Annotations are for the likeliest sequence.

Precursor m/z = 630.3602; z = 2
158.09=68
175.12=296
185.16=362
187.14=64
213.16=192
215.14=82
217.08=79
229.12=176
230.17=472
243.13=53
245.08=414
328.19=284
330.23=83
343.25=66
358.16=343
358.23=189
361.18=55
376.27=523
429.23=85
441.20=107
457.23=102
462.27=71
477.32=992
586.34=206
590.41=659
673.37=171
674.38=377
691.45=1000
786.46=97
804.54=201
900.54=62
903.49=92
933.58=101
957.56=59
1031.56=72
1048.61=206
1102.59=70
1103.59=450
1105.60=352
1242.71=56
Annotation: 175.12 is y(1) +R, 361.18 is y(3) +GE, 674.38 is y(6) +SII, 358.23 is b(1) +[+229.1629]-Q, 586.34 is b(3) +LD, 673.37 is b(4) +S, 786.46 is b(5) +I, 158.09 is y(1)-NH3, 330.23 is a(1), 230.17 is whole tag
Match: [+229.1629]-QLDSIIGER, tentative, 50% / [+229.1629]-QLDSLLGER, tentative, 50%
I/L variants: identical fragment masses.

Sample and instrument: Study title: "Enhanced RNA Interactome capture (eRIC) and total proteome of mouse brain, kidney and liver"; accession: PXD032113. Material from Mus musculus was analysed. Recorded for this sample: strain: C57BL/6J; genotype: wild type. Proteins were digested with trypsin. For these measurements the instrument was Orbitrap Fusion Lumos.